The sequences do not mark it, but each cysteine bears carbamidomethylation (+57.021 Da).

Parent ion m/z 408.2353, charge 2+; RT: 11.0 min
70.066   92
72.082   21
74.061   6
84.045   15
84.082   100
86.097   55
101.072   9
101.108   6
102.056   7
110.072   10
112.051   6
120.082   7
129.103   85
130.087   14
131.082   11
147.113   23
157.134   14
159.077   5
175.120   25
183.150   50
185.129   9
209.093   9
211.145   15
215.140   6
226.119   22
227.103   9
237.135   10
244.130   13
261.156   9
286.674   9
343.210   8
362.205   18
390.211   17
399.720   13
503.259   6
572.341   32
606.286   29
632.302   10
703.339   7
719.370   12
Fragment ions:
| m/z | ion |
|---|---|
| 147.113 | y1 |
| 261.156 | y2 |
| 362.205 | y3 |
| 572.341 | y5 |
| 286.674 | y5^2 |
| 244.130 | b2 |
| 129.103 | y1-18 |
| 130.087 | y1-17 |
| 226.119 | b2-18 |
| 227.103 | b2-17 |
| 101.108 | a1 |
| 399.720 | prec-17^2 |
| 70.066 | immonium P |
| 74.061 | immonium T |
| 84.082 | immonium K-17 |
| 86.097 | immonium L/I |
Best candidate: KDPLTNK [99%]
Formula: C35H62N10O12; Bond coverage: 4 of 6; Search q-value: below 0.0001; From protein: SH3 domain-containing kinase-binding protein 1 (SH3KBP1, Q96B97); Organism: Homo sapiens; Measured neutral mass: 814.456 Da; Order not shown by the fragments: K1-D2, P3-L4

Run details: Organism: Homo sapiens. Recorded for this sample: time: 1 h; method: label-free. Proteolytic enzyme: trypsin. Fragmentation | HCD.